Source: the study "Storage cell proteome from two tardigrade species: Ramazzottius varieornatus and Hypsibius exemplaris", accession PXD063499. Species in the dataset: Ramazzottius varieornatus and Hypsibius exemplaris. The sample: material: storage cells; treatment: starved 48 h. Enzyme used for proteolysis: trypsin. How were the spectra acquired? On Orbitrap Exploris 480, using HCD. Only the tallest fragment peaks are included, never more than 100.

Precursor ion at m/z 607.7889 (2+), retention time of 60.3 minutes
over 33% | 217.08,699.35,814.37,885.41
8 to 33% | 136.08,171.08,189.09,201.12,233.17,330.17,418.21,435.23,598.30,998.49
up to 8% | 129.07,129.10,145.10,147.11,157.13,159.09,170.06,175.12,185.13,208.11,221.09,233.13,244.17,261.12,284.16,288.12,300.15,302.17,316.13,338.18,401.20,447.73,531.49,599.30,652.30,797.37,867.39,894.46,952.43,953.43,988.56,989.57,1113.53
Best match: TDIADTYPYR
Chance of being right: 0.99
Elemental formula: C54H79N13O19
Calculated monoisotopic mass: 1213.5615 Da
Error: +1.4 ppm
Intensity explained: 79%
Bonds covered: 9 of 9
Protein match: Uncharacterized protein (RvY_17181-1, A0A1D1W193)
Position in protein: 907-916
Organism: Ramazzottius varieornatus
Observed mass: 1213.563 Da
Stretches of unproven order: none
Fragment assignments:
y(7): 885.41
y(6): 814.37
b(2): 217.08
y(5): 699.35
y(8): 998.49
y(3): 435.23
a(2): 189.09
y(4): 598.30
b(3): 330.17
y(3)-17: 418.21
Imm-Y: 136.08
int IA-28: 157.13
y(9): 1113.53
int IA: 185.13
y(1): 175.12
b(4): 401.20
int DIA: 300.15
y(7)-18: 867.39
int YP: 261.12
int YP-28: 233.13
a(3): 302.17
y(2): 338.18
int ADT: 288.12